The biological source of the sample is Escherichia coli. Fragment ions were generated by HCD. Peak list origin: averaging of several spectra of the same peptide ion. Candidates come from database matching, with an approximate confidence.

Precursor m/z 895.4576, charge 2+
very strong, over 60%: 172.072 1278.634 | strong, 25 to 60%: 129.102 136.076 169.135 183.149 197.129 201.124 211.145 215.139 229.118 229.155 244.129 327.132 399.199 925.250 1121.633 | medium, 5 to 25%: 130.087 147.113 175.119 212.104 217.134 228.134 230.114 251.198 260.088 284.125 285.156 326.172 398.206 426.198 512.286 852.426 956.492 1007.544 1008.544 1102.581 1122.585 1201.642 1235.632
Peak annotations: 175.119 (y1), 852.426 (y7), 1278.634 (y11), 172.072 (b1), 285.156 (b2), 399.199 (b3), 512.286 (b4), 136.076 (immonium Y)
Sequence: [Carbamyl]-QINLPTEVSEAIYNR 0.90
PTMs: carbamylation on the N-terminus
Backbone bonds with an ion: 6 of 14
Species: Escherichia coli
Stretches of unproven order: P5-V8, S9-N14